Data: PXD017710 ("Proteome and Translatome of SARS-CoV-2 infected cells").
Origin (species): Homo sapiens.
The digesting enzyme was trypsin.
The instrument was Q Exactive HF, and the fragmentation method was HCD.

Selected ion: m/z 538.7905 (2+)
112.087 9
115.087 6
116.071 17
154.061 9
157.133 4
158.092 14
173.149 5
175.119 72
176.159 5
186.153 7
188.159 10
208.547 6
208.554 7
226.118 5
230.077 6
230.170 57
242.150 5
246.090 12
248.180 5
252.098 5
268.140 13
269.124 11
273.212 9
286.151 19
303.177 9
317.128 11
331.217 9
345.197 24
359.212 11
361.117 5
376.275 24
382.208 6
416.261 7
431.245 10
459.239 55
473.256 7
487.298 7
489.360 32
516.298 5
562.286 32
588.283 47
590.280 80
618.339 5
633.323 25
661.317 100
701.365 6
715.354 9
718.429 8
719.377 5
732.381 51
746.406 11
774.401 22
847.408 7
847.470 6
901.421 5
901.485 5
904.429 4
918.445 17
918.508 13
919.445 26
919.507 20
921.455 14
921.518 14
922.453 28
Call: (tmt)-DNMALQR
Posterior probability: 99%
PTMs: a TMT 6/10/11-plex tag on the N-terminus
Theoretical neutral mass: 1075.5647 Da
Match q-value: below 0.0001
Protein match: Stress-70 protein, mitochondrial (HSPA9, P38646)
Protein positions: 301-307
Order not shown by the fragments: none
Assigned peaks: y1 175.119; y2 303.177; y3 416.261; y4 487.298; y5 618.339; y6 732.381; b1 345.197; b2 459.239; b3 590.280; b4 661.317; b5 774.401; y1-NH3 158.092; y2-NH3 286.151; y6-NH3 715.354; a2 431.245; a3 562.286; a4 633.323; a5 746.406; int(LQ) 242.150; int(NM) 246.090; int(NMA) 317.128; imm(R-NH3) 112.087; whole tag 230.170